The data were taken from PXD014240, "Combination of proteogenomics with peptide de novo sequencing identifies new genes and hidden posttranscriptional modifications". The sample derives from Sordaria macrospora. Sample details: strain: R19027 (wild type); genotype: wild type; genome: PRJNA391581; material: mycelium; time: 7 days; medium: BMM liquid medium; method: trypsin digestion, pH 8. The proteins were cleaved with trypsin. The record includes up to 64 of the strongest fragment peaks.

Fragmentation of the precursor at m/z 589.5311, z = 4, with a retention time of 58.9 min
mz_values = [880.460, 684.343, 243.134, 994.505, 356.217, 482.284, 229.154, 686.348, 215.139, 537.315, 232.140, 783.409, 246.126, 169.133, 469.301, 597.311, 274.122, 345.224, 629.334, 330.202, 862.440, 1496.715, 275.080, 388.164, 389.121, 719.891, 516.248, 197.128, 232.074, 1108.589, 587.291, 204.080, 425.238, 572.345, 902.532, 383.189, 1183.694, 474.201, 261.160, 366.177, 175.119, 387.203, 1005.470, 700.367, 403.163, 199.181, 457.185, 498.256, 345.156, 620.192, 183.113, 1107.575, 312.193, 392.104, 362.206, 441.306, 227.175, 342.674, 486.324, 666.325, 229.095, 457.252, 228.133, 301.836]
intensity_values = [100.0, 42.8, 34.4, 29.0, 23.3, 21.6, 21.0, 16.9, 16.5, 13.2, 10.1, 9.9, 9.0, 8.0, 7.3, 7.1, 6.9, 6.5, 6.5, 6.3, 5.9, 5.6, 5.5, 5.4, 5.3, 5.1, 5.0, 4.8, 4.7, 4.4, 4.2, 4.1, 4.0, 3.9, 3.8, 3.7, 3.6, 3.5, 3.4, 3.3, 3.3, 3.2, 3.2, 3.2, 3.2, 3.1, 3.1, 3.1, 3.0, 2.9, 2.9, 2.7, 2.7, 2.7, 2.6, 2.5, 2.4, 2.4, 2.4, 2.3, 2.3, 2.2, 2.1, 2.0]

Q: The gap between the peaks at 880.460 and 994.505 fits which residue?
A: The separation is 114.045, consistent with asparagine (N) at residue mass 114.043.

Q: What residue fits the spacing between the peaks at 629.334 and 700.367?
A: They sit 71.033 apart, and that matches alanine (A) (residue mass 71.037).

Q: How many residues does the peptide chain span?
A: Length: 21 residues.

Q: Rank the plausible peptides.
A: IELLC(+57.02)AC(+57.02)GGNC(+57.02)LNPVSDHIGR
P(correct): 0.99

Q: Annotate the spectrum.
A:
int(PV-28)	169.133
y1	175.119
int(PV)	197.128
int(LL-28)	199.181
int(C(+57.02)A-28)	204.080
a2	215.139
int(LL)	227.175
int(LN)	228.133
int(GGN)	229.095
int(C(+57.02)A)	232.074
y2	232.140
b2	243.134
int(LC(+57.02)-28)	246.126
int(LC(+57.02))	274.122
int(NC(+57.02))	275.080
y6^2	342.674
int(LC(+57.02)A)	345.156
y3	345.224
b3	356.217
int(DHI)	366.177
int(LLC(+57.02))	387.203
int(NC(+57.02)L)	388.164
int(C(+57.02)GGN)	389.121
int(C(+57.02)AC(+57.02))	392.104
a4	441.306
b4	469.301
y4	482.284
int(ELLC(+57.02))	516.248
y5	597.311
b5	629.334
y6-18	666.325
y6	684.343
b6	700.367
y7	783.409
y8	880.460
y9	994.505

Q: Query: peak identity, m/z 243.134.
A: m/z 243.134 is due to b2, that is, the first 2 residues (IE), charge 1+.

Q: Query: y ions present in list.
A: y1, y2, y3, y4, y5, y6, y7, y8 and y9.